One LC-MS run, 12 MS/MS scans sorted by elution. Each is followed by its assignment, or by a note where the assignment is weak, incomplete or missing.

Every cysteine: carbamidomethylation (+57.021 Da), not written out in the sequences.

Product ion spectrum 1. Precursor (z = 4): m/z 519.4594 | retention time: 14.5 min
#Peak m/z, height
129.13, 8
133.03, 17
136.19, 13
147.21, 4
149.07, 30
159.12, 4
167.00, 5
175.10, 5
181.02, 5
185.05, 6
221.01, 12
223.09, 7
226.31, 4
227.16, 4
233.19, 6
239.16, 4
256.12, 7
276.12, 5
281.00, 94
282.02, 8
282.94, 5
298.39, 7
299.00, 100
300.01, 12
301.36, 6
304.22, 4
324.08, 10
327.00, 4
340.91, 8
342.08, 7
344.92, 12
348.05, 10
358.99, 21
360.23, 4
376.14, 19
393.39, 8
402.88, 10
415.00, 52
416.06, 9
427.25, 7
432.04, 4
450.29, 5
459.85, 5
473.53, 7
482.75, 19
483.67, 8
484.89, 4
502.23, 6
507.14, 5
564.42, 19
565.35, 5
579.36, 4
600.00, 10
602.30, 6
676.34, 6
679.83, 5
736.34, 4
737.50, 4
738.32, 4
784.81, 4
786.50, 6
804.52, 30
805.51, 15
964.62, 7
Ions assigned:
* 147.21 = y1 +K
* 579.36 = y5
* 804.52 = y7 +PQ
* 402.88 = y7++
* 482.75 = y8++ +C
* 564.42 = y9++ +Y
* 600.00 = y10++ +A
* 679.83 = y11++ +C
* 737.50 = y12++ +D
* 159.12 = b2 +TG
* 376.14 = b4 +GC
* 602.30 = b6 +PE
* 129.13 = y1-H2O
* 786.50 = y7-H2O
* 348.05 = a4
* 136.19 = Y immonium
* 805.51 = y7 isotope
Putative peptide: TGGCPEDCAYCPQSAHHK
Assignment confidence: 99%
Modifications: only the fixed ones; Chemical formula: C83H123N27O30S3; Matched intensity: 25%; Observed mass: 2073.808 Da; Residues whose order the peaks leave open: T1-G2, G3-C4, P5-E6, P12-Q13, S14-H17

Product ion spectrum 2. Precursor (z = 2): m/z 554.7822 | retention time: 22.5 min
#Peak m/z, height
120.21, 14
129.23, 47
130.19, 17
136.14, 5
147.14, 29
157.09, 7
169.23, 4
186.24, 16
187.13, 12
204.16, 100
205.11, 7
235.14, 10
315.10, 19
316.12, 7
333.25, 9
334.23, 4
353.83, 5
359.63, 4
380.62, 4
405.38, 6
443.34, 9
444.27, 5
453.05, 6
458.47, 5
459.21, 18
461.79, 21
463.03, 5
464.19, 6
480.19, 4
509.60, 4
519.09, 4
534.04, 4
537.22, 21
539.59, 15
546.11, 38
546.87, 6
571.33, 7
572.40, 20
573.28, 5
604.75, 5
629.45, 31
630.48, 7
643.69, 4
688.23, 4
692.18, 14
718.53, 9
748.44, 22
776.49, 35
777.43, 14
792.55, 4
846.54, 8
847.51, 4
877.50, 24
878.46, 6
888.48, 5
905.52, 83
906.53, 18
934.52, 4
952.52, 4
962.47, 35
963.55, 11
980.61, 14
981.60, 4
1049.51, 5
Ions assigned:
* 147.14 = y1 +K
* 204.16 = y2 +G
* 333.25 = y3 +E
* 480.19 = y4 +F
* 537.22 = y5 +G
* 792.55 = y8 +AAL
* 952.52 = y9 +C
* 459.21 = b4
* 572.40 = b5 +L
* 629.45 = b6 +G
* 776.49 = b7 +F
* 905.52 = b8 +E
* 962.47 = b9 +G
* 186.24 = y2-H2O
* 888.48 = b8-NH3
* 129.23 = a1
* 748.44 = a7
* 877.50 = a8
* 315.10 = y3-H2O or b6++
* 546.11 = p-H2O++
* 120.21 = F immonium
* 573.28 = b5 isotope
* 630.48 = b6 isotope
* 777.43 = b7 isotope
* 906.53 = b8 isotope
* 963.55 = b9 isotope
Putative peptide: RCAALGFEGK
Assignment confidence: 99%
Modifications: only the fixed ones; Chemical formula: C47H77N15O14S; Matched intensity: 70%; Observed mass: 1107.550 Da; Residues whose order the peaks leave open: none

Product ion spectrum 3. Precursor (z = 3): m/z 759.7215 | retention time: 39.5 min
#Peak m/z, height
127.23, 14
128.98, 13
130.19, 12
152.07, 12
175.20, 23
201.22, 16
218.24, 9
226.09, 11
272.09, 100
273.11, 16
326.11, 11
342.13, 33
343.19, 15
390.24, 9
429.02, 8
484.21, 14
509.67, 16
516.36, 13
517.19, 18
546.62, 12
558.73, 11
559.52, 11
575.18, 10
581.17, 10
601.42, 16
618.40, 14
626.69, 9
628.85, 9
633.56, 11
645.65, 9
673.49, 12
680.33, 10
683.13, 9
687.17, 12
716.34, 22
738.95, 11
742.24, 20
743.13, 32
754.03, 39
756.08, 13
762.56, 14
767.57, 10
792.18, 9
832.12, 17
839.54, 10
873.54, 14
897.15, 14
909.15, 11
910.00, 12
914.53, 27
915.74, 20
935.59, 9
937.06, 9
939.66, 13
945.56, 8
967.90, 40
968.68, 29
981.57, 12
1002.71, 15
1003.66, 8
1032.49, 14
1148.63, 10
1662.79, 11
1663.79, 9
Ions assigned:
* 175.20 = y1 +R
* 517.19 = y5
* 680.33 = y6 +Y
* 914.53 = y8 +FS
* 581.17 = y15+++
* 939.66 = y16++ +H
* 1032.49 = y18++ +GK
* 272.09 = b3 +LTG
* 935.59 = b9
* 618.40 = b11++ +WN
* 673.49 = b12-H2O++
* 756.08 = y13++ or b13++
* 767.57 = y7 or b7
* 754.03 = p-H2O+++
Putative peptide: LTGKHETAPWNKFSYGVADR
Assignment confidence: 99%
Modifications: none; Chemical formula: C103H153N29O30; Matched intensity: 31%; Observed mass: 2276.143 Da; Residues whose order the peaks leave open: L1-T2, E6-P9, W10-N11, F13-S14, G16-D19

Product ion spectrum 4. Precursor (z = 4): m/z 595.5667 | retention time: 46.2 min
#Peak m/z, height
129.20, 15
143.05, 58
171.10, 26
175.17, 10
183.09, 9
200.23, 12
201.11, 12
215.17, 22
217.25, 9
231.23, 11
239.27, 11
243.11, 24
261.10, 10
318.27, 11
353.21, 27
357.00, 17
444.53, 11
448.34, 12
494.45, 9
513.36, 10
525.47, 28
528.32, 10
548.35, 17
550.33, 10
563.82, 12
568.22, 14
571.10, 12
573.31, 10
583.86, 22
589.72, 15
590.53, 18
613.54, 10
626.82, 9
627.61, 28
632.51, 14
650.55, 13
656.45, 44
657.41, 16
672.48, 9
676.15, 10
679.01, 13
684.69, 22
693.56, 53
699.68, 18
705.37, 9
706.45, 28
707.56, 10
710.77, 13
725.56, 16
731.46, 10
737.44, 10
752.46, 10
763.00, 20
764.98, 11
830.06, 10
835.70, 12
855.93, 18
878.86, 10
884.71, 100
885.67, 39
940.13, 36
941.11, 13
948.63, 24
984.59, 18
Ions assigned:
* 175.17 = y1 +R
* 705.37 = y6
* 706.45 = y12++
* 763.00 = y13++ +L
* 855.93 = y15++ +SV
* 884.71 = y16++ +G
* 171.10 = b2 +AV
* 693.56 = y19-H2O+++
* 143.05 = a2
Putative peptide: AVLEAQGSVLTNKYAEGYPGRR
Assignment confidence: 99%
Modifications: none; Chemical formula: C104H167N31O33; Matched intensity: 28%; Observed mass: 2378.238 Da; Residues whose order the peaks leave open: A1-V2, L3-Q6, S8-V9, T11-E16, G17-R21

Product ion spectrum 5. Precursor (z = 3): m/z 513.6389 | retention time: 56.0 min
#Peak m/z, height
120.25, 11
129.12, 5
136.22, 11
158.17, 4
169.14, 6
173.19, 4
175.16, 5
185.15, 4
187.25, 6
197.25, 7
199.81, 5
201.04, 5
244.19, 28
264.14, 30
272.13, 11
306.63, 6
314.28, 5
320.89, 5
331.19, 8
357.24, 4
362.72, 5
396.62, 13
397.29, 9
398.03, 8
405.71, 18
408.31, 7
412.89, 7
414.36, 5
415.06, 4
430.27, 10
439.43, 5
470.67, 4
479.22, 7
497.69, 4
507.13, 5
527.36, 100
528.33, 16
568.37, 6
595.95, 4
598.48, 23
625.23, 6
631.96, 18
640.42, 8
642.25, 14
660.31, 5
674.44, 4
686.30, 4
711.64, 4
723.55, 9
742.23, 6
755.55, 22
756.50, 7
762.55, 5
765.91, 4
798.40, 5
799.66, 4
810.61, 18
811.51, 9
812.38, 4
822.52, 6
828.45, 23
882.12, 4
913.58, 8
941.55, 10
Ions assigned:
* 175.16 = y1 +R
* 331.19 = y3 +VG
* 430.27 = y4 +V
* 598.48 = y6 +AP
* 798.40 = y8 +SL
* 640.42 = b6
* 828.45 = b8 +TS
* 941.55 = b9 +L
* 405.71 = b8-H2O++
* 264.14 = b5++ or y5++
* 527.36 = y5 or b5
Putative peptide: LRAEGLTSLAPVVGR
Assignment confidence: 99%
Modifications: none; Chemical formula: C67H119N21O20; Matched intensity: 38%; Observed mass: 1537.895 Da; Residues whose order the peaks leave open: L1-L6, A10-P11, V13-G14

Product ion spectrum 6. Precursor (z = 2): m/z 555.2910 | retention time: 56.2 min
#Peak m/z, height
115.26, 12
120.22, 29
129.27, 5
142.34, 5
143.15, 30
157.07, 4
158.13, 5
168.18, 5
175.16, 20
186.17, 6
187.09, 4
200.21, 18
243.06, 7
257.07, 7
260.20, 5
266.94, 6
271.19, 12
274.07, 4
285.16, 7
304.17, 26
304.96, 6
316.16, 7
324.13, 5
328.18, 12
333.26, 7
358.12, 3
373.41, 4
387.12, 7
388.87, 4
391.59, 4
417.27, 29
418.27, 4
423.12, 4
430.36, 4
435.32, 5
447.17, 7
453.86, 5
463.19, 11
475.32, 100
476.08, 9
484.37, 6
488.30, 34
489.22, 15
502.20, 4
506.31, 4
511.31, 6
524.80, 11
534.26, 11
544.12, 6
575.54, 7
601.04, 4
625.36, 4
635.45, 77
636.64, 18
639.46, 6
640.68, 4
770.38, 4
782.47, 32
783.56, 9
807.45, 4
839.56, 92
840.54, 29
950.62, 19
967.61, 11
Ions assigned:
* 175.16 = y1 +R
* 304.17 = y2 +E
* 417.27 = y3 +I
* 488.30 = y4 +A
* 635.45 = y5 +F
* 782.47 = y6 +F
* 839.56 = y7 +G
* 967.61 = y8 +Q
* 484.37 = y8++
* 143.15 = b2 +AA
* 271.19 = b3 +Q
* 328.18 = b4 +G
* 475.32 = b5 +F
* 157.07 = y1-H2O
* 158.13 = y1-NH3
* 115.26 = a2
* 120.22 = F immonium
* 418.27 = y3 isotope
* 636.64 = y5 isotope
* 783.56 = y6 isotope
* 840.54 = y7 isotope
Putative peptide: AAQGFFAIER
Assignment confidence: 99%
Modifications: none; Chemical formula: C51H76N14O14; Matched intensity: 68%; Observed mass: 1108.567 Da; Residues whose order the peaks leave open: none

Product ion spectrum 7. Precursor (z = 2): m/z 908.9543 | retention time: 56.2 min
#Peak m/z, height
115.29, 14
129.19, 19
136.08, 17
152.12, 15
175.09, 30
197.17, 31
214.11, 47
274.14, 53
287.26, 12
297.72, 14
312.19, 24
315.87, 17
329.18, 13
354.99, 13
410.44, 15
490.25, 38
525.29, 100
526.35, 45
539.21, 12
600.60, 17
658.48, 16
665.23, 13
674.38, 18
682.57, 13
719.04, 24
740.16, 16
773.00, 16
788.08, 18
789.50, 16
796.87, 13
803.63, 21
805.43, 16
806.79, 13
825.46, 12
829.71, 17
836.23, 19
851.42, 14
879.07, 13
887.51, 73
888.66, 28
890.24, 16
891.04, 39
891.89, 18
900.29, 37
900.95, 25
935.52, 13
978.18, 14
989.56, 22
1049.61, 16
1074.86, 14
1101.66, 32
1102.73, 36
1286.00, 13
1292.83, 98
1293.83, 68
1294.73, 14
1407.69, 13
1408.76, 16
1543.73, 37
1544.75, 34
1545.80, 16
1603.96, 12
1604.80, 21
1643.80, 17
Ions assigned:
* 175.09 = y1 +R
* 274.14 = y2 +V
* 490.25 = y4 +SE
* 1292.83 = y12
* 1407.69 = y13 +D
* 214.11 = b2 +GR
* 525.29 = b5 +PVD
* 1101.66 = b11
* 1543.73 = b15
* 197.17 = b2-NH3
* 900.29 = p-H2O++
* 526.35 = b5 isotope
* 1293.83 = y12 isotope
* 1544.75 = b15 isotope
Putative peptide: GRPVDAFMGAVPESEVR
Assignment confidence: 99%
Modifications: none; Chemical formula: C78H125N23O25S; Matched intensity: 42%; Observed mass: 1815.894 Da; Residues whose order the peaks leave open: G1-R2, P3-V4, A6-V11, P12-E13, S14-E15

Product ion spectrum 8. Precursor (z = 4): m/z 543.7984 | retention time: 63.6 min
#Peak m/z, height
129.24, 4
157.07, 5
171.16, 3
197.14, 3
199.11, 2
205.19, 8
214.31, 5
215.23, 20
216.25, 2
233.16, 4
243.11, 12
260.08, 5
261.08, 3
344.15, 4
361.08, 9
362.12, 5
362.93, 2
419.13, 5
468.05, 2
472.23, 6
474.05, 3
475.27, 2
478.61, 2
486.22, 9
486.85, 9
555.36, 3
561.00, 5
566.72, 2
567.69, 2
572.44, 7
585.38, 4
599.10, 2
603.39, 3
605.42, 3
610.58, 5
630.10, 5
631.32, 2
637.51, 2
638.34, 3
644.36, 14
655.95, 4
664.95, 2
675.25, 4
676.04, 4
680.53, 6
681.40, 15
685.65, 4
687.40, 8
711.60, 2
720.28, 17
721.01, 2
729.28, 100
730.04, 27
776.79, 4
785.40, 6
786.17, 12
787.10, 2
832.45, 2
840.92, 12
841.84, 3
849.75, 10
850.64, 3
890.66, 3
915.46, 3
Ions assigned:
* 419.13 = y5
* 572.44 = y11++
* 630.10 = y12++ +D
* 680.53 = y13++ +T
* 729.28 = y14++ +P
* 849.75 = y16++ +QI
* 644.36 = y18+++ +TM
* 243.11 = b2 +IE
* 603.39 = b5 +TMQ
* 215.23 = a2
* 720.28 = y14-H2O++ or y14-NH3++
* 840.92 = y16-NH3++ or y16-H2O++
Putative peptide: IETMQIPTDKIRDVIGTGGK
Assignment confidence: 99%
Modifications: none; Chemical formula: C93H162N26O31S; Matched intensity: 46%; Observed mass: 2171.164 Da; Residues whose order the peaks leave open: I1-E2, T3-M4, K10-I15, G16-K20

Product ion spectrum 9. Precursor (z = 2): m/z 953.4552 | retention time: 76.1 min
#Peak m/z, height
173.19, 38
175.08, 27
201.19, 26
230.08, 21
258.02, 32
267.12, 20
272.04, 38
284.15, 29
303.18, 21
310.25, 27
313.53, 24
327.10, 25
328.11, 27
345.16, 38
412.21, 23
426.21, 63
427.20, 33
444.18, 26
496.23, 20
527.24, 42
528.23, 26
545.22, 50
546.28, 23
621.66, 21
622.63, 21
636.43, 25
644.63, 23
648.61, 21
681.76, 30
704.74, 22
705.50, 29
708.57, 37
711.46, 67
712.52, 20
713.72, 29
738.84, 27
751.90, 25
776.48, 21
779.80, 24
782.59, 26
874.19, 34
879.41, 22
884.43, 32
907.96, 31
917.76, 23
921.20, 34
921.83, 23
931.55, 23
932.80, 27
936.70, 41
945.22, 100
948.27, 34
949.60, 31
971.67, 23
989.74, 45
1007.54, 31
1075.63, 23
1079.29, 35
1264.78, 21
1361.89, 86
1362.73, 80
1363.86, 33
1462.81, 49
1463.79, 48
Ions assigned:
* 175.08 = y1 +R
* 708.57 = y6
* 949.60 = y9 +GAL
* 1264.78 = y12 +EEG
* 1361.89 = y13 +P
* 681.76 = y13++
* 1462.81 = y14 +T
* 258.02 = b2 +CP
* 345.16 = b3 +S
* 444.18 = b4 +V
* 545.22 = b5 +T
* 931.55 = y9-H2O
* 327.10 = b3-H2O
* 426.21 = b4-H2O
* 527.24 = b5-H2O
* 230.08 = a2
* 546.28 = b5 isotope
* 1362.73 = y13 isotope
* 1463.79 = y14 isotope
Putative peptide: CPSVTPEEGGALSFLADR
Assignment confidence: 99%
Modifications: only the fixed ones; Chemical formula: C81H128N22O29S; Matched intensity: 36%; Observed mass: 1904.896 Da; Residues whose order the peaks leave open: C1-P2, E7-G9, G10-L12, S13-D17

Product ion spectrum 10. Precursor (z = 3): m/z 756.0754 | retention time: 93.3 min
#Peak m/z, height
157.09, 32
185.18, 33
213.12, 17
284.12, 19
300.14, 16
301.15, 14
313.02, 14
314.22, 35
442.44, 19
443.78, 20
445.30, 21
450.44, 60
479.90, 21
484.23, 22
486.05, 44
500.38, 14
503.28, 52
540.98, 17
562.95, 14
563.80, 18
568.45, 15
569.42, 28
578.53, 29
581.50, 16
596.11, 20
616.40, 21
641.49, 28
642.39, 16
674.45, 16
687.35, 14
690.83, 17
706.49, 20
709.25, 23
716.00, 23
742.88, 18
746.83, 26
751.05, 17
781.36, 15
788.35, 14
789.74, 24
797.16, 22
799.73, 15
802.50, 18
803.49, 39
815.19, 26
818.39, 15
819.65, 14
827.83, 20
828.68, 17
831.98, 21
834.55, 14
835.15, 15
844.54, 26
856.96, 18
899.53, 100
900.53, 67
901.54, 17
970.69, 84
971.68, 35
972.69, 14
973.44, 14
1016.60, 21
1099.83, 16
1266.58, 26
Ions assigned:
* 503.28 = y4
* 616.40 = y5 +I
* 687.35 = y6 +A
* 802.50 = y7 +D
* 899.53 = y8 +P
* 450.44 = y8++
* 970.69 = y9 +A
* 486.05 = y9++
* 185.18 = b2 +LA
* 314.22 = b3 +E
* 445.30 = b4 +M
* 641.49 = b6 +PV
* 157.09 = a2 or y1-H2O
* 642.39 = b6 isotope
* 900.53 = y8 isotope
* 971.68 = y9 isotope
Putative peptide: LAEMPVIALTGTVAPDAIEQAR
Assignment confidence: 90%
Modifications: none; Chemical formula: C99H168N26O32S; Matched intensity: 42%; Observed mass: 2265.204 Da; Residues whose order the peaks leave open: L1-A2, P5-V6, I7-V13, E19-R22

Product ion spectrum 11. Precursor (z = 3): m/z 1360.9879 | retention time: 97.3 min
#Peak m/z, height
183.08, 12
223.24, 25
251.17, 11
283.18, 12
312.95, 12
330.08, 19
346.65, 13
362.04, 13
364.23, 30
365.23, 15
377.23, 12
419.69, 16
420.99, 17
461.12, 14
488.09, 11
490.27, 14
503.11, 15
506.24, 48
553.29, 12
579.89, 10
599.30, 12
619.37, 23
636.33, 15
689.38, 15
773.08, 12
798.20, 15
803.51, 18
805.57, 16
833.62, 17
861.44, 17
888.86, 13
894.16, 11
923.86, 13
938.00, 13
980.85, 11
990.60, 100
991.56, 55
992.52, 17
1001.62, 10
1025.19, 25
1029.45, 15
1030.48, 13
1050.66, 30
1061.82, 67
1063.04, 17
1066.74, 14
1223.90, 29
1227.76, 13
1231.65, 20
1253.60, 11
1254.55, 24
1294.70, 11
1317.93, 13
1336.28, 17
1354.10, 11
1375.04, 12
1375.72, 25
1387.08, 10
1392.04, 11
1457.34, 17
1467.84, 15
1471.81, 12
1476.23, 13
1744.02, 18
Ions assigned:
* 506.24 = y4
* 619.37 = y5 +I
* 990.60 = y8 +PCN
* 1375.72 = y12
* 861.44 = y14++ +CW
* 251.17 = b2 +SY
* 364.23 = b3 +L
* 1471.81 = b13
* 223.24 = a2
* 1061.82 = y9 or y28+++
* 991.56 = y8 isotope
Putative peptide: SYLYAMGLTTEQIHQPLVGVASCWNEAAPCNISLMR
Assignment confidence: 90%
Modifications: only the fixed ones; Chemical formula: C178H278N48O54S4; Matched intensity: 35%; Observed mass: 4079.942 Da; Residues whose order the peaks leave open: S1-Y2, Y4-I13, H14-S22, C23-W24, N25-A28, P29-N31, S33-R36

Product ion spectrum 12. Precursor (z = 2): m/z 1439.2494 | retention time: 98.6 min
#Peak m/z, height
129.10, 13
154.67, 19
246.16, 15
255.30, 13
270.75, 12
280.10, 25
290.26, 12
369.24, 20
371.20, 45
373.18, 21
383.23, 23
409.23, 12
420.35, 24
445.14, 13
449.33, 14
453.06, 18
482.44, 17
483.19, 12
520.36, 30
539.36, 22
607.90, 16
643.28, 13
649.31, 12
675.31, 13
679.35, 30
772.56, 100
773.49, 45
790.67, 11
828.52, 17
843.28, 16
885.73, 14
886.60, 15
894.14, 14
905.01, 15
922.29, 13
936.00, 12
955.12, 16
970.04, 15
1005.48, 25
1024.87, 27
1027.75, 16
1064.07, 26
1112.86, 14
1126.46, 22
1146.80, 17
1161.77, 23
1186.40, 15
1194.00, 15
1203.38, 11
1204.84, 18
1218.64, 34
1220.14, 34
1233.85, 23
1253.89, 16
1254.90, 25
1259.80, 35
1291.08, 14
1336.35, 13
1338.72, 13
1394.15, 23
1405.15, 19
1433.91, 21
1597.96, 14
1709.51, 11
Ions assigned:
* 675.31 = y7
* 772.56 = y8 +P
* 1253.89 = y13
* 1204.84 = y25++
* 129.10 = y1-H2O
* 453.06 = b5-NH3
* 371.20 = a4
* 773.49 = y8 isotope
Putative peptide: VNGQAITAADLAIAAEDPALSLPGVDEGAK
Assignment confidence: 60%
Observed mass: 2876.484 Da

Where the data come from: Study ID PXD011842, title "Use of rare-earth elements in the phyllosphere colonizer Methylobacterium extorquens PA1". Taxon: Methylorubrum extorquens PA1. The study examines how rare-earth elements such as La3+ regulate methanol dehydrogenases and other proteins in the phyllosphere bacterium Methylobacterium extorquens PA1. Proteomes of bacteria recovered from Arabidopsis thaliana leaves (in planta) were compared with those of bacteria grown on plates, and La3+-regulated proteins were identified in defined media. Sample details: strain: PA1; material: bacterial cells. The peptides come from proteins digested with trypsin. Tandem mass spectra were obtained on Orbitrap Fusion by means of HCD fragmentation. The fragment scans are low resolution (about ±0.5 m/z).